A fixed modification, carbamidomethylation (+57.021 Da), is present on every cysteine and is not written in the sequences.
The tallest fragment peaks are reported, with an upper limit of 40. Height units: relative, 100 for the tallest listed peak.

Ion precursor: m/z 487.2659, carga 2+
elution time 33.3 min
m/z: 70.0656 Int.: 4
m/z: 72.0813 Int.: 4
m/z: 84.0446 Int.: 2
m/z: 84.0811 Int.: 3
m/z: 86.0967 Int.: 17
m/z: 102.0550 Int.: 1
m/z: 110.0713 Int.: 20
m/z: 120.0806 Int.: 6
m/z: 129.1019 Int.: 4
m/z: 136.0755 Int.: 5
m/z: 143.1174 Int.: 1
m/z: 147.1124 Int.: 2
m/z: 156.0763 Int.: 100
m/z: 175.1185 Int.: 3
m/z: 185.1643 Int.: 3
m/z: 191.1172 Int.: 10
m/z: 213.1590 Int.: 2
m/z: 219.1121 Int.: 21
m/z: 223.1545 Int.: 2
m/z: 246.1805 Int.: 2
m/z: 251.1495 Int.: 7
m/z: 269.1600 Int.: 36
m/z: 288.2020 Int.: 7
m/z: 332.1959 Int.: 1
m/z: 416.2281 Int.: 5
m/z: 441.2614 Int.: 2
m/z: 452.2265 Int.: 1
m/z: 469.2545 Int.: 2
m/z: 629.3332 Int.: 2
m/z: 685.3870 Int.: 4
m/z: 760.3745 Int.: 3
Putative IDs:
#1 GLSYIHQR, 0.60
Marked peaks:
84.0446  immonium Q-NH3
86.0967  immonium L/I
110.0713  immonium H
136.0755  immonium Y
143.1174  a2
175.1185  y1

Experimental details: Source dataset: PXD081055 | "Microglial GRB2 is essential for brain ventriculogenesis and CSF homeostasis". The specimen is from Mus musculus. Sample conditions: material: whole brain; genotype: wild type (Grb2 fl/fl control). Enzyme used for proteolysis: trypsin. For these measurements the instrument was Q Exactive Plus and fragmentation was done by HCD.